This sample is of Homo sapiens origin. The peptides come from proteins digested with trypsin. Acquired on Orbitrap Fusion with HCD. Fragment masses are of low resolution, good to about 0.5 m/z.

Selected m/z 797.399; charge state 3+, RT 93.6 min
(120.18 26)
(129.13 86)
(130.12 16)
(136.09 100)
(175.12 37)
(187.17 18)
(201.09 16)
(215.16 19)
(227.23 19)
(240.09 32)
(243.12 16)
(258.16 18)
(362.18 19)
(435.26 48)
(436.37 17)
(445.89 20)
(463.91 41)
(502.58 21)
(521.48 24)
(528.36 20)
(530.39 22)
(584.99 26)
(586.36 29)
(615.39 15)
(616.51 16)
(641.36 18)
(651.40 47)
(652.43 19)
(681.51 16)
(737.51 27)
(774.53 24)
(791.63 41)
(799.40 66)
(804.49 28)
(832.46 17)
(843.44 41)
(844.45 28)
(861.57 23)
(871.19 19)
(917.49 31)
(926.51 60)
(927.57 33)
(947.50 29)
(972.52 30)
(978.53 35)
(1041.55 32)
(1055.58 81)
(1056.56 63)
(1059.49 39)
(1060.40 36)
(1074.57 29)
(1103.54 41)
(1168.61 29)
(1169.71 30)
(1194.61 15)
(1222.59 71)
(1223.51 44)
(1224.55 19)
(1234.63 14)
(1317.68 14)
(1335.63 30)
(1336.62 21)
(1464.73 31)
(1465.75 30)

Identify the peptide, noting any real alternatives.
SRLEELDESYIEKFTDFLR
Reliability: very high

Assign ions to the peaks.
120.18 [Imm-F], 136.09 [Imm-Y], 175.12 [y1], 227.23 [b2-NH3], 435.26 [y3], 436.37 [y3 13C], 463.91 [y7^2], 521.48 [b9-H2O^2], 528.36 [y8^2], 530.39 [b9^2], 584.99 [y9^2], 615.39 [b5], 651.40 [y5], 652.43 [y5 13C], 774.53 [y12^2], 791.63 [p-H2O^3], 843.44 [b7], 844.45 [b7 13C], 861.57 [b14-H2O^2], 926.51 [y7], 927.57 [y7 13C], 972.52 [b8], 978.53 [b16^2], 1041.55 [b9-H2O], 1055.58 [y8], 1056.56 [y8 13C], 1059.49 [b9], 1168.61 [y9], 1222.59 [b10], 1223.51 [b10 13C], 1317.68 [b11-H2O], 1335.63 [b11], 1336.62 [b11 13C], 1464.73 [b12], 1465.75 [b12 13C]

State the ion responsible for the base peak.
The peak at m/z 136.09 belongs to Imm-Y, i.e. the immonium ion of tyrosine.

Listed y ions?
y1, y3, y5, y7, y8, y9 and y12.

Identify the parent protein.
Exportin-6 (XPO6, Q96QU8), residues 358 to 376.